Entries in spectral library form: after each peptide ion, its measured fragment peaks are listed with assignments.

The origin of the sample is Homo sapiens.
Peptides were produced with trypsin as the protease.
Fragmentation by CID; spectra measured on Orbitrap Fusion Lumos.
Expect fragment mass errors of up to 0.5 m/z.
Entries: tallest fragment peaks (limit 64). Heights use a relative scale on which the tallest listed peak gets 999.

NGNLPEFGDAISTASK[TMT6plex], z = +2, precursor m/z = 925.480
286.12   39 [b3]
354.21   14
371.24   20 [a4]
376.26   38 [y1]
382.22   13 [b4-NH3]
399.24   119 [b4]
463.32   107 [y2]
534.39   83 [y3]
546.24   48
591.32   15
608.30   16 [b6-NH3]
617.29   19
625.33   22 [b6]
635.44   105 [y4]
686.45   15
704.45   14
708.40   20
717.41   40 [y12-H2O++]
721.47   14
722.50   492 [y5]
726.46   694 [y12++]
730.36   36
738.32   30
755.42   70 [b7-NH3]
772.40   48 [b7]
773.96   12
783.02   237 [y13++]
812.43   13 [b8-NH3]
817.42   12
829.47   15 [b8]
835.56   125 [y6]
839.95   17
868.52   28 [y15++]
893.43   14
898.74   13
906.62   127 [y7]
907.73   63 [y7 13C]
908.49   21
916.62   18
944.46   24 [b9]
997.52   19 [b10-H2O]
998.47   36 [b10-NH3]
1015.51   32 [b10]
1021.59   62 [y8]
1078.65   308 [y9]
1093.54   17
1094.55   26
1110.53   27 [b11-H2O]
1111.52   87 [b11-NH3]
1128.61   127 [b11]
1198.55   16
1215.59   27 [b12]
1225.70   162 [y10]
1298.65   13 [b13-H2O]
1316.66   19 [b13]
1354.80   35 [y11]
1369.66   14 [b14-H2O]
1370.64   20 [b14-NH3]
1387.72   29 [b14]
1433.78   29 [y12-H2O]
1451.75   999 [y12]
1452.83   51 [y12 13C]
1474.70   25 [b15]
1564.86   27 [y13]
Reliability: confident, 99%

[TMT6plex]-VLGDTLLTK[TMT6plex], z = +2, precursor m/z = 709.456
230.21   245
301.30   136 [a1]
328.27   36
329.28   319 [b1]
376.29   252 [y1]
442.36   223 [b2]
458.36   70
477.38   340 [y2]
499.42   78 [b3]
517.36   42
530.27   36
590.44   260 [y3]
614.47   999 [b4]
617.38   47
630.25   36
631.08   44
632.24   52
671.46   45
677.45   294
678.36   92
685.40   37
686.56   30
687.59   288
688.58   31
689.43   47
691.51   71
693.61   67
694.72   52
697.45   118 [b5-H2O]
698.64   37 [b5-H2O 13C]
700.53   364 [p-H2O++]
703.59   99 [y4]
715.54   87 [b5]
786.61   30 [y5-H2O]
800.53   36 [a6]
801.49   69
804.64   879 [y5]
805.82   37 [y5 13C]
810.45   44
828.54   235 [b6]
888.55   35
914.56   50
919.63   110 [y6]
937.73   48
941.67   278 [b7]
960.59   70
976.66   523 [y7]
977.74   34 [y7 13C]
1024.69   47 [b8-H2O]
1027.73   39
1042.74   132 [b8]
1060.72   45
1075.64   53
1089.76   641 [y8]
1090.83   41 [y8 13C]
1188.81   191
1242.85   45
1243.82   95
1245.82   35
1259.86   265
1260.84   309
1261.81   122
1262.85   220
1263.84   220
Reliability: confident, 99%